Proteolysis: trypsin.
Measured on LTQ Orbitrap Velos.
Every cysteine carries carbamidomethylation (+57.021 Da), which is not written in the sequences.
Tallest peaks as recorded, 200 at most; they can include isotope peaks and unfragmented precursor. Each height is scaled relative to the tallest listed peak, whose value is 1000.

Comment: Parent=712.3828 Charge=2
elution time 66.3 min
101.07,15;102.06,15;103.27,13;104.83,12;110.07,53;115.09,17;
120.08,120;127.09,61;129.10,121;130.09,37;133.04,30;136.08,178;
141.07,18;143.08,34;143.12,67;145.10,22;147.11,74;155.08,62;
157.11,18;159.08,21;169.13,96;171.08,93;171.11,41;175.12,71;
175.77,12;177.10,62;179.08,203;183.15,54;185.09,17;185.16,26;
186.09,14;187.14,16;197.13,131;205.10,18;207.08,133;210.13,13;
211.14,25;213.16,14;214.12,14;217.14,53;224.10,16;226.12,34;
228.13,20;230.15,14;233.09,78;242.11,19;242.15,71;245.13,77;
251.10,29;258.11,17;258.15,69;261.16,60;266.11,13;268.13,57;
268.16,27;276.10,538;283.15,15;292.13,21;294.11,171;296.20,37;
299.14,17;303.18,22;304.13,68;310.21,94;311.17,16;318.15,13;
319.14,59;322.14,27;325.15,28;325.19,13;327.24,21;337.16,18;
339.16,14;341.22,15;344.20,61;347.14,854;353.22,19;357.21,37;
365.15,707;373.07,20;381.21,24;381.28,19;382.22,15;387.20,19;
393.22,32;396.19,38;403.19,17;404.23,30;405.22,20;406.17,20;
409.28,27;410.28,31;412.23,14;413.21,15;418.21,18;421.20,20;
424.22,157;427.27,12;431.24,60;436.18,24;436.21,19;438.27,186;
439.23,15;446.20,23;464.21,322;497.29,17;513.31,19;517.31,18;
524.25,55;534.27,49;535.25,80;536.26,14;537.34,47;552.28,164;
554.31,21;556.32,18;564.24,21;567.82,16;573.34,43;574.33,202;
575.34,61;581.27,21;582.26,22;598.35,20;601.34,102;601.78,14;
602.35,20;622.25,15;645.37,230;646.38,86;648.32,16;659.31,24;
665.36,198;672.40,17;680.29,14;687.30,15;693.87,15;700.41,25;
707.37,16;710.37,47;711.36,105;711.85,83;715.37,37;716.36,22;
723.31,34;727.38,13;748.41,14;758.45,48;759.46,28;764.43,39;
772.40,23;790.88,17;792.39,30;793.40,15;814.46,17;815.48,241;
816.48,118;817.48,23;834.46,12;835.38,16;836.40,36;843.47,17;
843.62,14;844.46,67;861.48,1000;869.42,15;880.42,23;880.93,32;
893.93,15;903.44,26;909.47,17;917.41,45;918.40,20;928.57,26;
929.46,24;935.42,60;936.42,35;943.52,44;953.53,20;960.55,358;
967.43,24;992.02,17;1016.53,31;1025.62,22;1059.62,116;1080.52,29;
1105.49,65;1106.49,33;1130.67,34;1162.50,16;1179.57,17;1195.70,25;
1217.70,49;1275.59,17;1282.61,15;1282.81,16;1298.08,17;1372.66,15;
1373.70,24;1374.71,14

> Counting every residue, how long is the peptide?
It has 12 residues.

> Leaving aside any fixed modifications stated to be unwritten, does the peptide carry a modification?
Yes, carbamylation on the N-terminus.

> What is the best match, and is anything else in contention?
(carb)-YSAVVPVIQYNK
Assignment confidence: 90%

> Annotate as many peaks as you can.
- y1 +K, 147.11
- y2 +N, 261.16
- y3 +Y, 424.22
- y4 +Q, 552.28
- y5 +I, 665.36
- y6 +V, 764.43
- y7 +P, 861.48
- y7(2+), 431.24
- y8 +V, 960.55
- y9 +V, 1059.62
- y10 +A, 1130.67
- y11 +S, 1217.70
- b1 +(carb)-Y, 207.08
- b2 +S, 294.11
- b3 +A, 365.15
- b4 +V, 464.21
- y1-18, 129.10
- y1-17, 130.09
- y4-18, 534.27
- y4-17, 535.25
- y7-17, 844.46
- b2-18, 276.10
- b3-18, 347.14
- b4-18, 446.20
- a1, 179.08
- a2, 266.11
- a3, 337.16
- SA-18 internal, 141.07
- AV-28 internal, 143.12
- SA internal, 159.08
- VP-28 internal, 169.13
- AV internal, 171.11
- VP internal, 197.13
- IQ internal, 242.15
- SAV internal, 258.15
- QY internal, 292.13
- VVP internal, 296.20
- PVI internal, 310.21
- VIQ internal, 341.22
- SAVV internal, 357.21
- QYN internal, 406.17
- VPVI internal, 409.28
- PVIQ internal, 438.27
- PVIQY internal, 601.34
- Imm-Q, 101.07
- Imm-Y, 136.08

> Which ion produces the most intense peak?
The peak at m/z 861.48 belongs to y7, i.e. the last 7 residues (PVIQYNK), charge 1+.

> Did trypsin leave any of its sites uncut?
No site was missed.